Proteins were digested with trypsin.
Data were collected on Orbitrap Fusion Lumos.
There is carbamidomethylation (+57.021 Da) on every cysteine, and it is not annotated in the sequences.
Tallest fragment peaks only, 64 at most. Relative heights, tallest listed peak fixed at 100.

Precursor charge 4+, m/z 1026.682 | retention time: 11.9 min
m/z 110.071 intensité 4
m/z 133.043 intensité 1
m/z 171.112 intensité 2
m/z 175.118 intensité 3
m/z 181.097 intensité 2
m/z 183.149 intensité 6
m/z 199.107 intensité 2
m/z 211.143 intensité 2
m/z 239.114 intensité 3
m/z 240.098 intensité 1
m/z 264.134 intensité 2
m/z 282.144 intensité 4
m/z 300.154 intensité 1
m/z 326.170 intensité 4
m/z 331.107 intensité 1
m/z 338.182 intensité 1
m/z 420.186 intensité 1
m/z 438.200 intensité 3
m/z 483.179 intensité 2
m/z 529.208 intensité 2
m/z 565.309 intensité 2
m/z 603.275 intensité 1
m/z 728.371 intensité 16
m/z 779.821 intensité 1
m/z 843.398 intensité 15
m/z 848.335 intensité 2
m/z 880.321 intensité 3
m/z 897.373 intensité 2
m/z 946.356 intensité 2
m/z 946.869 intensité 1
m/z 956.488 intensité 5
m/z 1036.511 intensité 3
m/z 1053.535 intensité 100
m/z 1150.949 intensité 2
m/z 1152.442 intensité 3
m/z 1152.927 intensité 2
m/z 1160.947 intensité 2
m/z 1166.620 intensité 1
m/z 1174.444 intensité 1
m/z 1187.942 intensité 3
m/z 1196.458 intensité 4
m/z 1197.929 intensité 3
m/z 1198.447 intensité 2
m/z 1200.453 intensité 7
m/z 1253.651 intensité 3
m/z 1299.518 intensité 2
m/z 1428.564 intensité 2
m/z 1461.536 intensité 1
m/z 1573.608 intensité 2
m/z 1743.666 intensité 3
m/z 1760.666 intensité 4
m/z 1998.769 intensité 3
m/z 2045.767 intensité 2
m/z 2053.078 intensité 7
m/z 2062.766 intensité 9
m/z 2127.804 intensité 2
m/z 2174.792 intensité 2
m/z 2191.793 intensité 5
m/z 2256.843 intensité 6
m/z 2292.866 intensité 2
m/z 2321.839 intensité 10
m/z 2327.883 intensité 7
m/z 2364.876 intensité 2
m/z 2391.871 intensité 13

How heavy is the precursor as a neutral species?
The value is 4102.699 Da, the product of (m/z − 1.00728) and 4.

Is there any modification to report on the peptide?
Yes, as follows: oxidation on M16.

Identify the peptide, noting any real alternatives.
HTEDREEGMDVEEGEM[Oxidation]GDEEAPTTCSIPIDYNLYR
Probability correct: 99%

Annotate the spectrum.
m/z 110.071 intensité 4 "imm. H"
m/z 133.043 intensité 1 "imm. C(cam)"
m/z 171.112 intensité 2 "int. PT-CO"
m/z 175.118 intensité 3 "y1"
m/z 181.097 intensité 2 "int. PT-H2O"
m/z 183.149 intensité 6 "int. IP-CO"
m/z 199.107 intensité 2 "int. PT"
m/z 211.143 intensité 2 "int. IP"
m/z 239.114 intensité 3 "b2"
m/z 240.098 intensité 1 "unassigned"
m/z 264.134 intensité 2 "unassigned"
m/z 282.144 intensité 4 "int. PTT-H2O"
m/z 300.154 intensité 1 "int. PTT"
m/z 326.170 intensité 4 "int. PID"
m/z 331.107 intensité 1 "unassigned"
m/z 338.182 intensité 1 "y2"
m/z 420.186 intensité 1 "unassigned"
m/z 438.200 intensité 3 "unassigned"
m/z 483.179 intensité 2 "b4"
m/z 529.208 intensité 2 "unassigned"
m/z 565.309 intensité 2 "y4"
m/z 603.275 intensité 1 "int. PIDYN"
m/z 728.371 intensité 16 "y5"
m/z 779.821 intensité 1 "unassigned"
m/z 843.398 intensité 15 "y6"
m/z 848.335 intensité 2 "unassigned"
m/z 880.321 intensité 3 "unassigned"
m/z 897.373 intensité 2 "b7"
m/z 946.356 intensité 2 "unassigned"
m/z 946.869 intensité 1 "unassigned"
m/z 956.488 intensité 5 "y7"
m/z 1036.511 intensité 3 "y8-NH3"
m/z 1053.535 intensité 100 "y8"
m/z 1150.949 intensité 2 "unassigned"
m/z 1152.442 intensité 3 "unassigned"
m/z 1152.927 intensité 2 "unassigned"
m/z 1160.947 intensité 2 "unassigned"
m/z 1166.620 intensité 1 "y9"
m/z 1174.444 intensité 1 "unassigned"
m/z 1187.942 intensité 3 "b21-NH3^2"
m/z 1196.458 intensité 4 "b21^2"
m/z 1197.929 intensité 3 "unassigned"
m/z 1198.447 intensité 2 "unassigned"
m/z 1200.453 intensité 7 "b10"
m/z 1253.651 intensité 3 "y10"
m/z 1299.518 intensité 2 "b11"
m/z 1428.564 intensité 2 "b12"
m/z 1461.536 intensité 1 "unassigned"
m/z 1573.608 intensité 2 "unassigned"
m/z 1743.666 intensité 3 "b15"
m/z 1760.666 intensité 4 "unassigned"
m/z 1998.769 intensité 3 "b18-CH4SO"
m/z 2045.767 intensité 2 "b18-NH3"
m/z 2053.078 intensité 7 "unassigned"
m/z 2062.766 intensité 9 "b18"
m/z 2127.804 intensité 2 "b19-CH4SO"
m/z 2174.792 intensité 2 "b19-NH3"
m/z 2191.793 intensité 5 "b19"
m/z 2256.843 intensité 6 "b20-CH4SO"
m/z 2292.866 intensité 2 "unassigned"
m/z 2321.839 intensité 10 "unassigned"
m/z 2327.883 intensité 7 "b21-CH4SO"
m/z 2364.876 intensité 2 "unassigned"
m/z 2391.871 intensité 13 "b21"

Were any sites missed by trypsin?
Yes, 1; the enzyme did not cut after R5.

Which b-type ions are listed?
b2, b4, b7, b10, b11, b12, b15, b18, b19 and b21.

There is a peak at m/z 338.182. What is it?
The ion observed at m/z 338.182 is y2. It represents the last 2 residues (YR), charge 1+.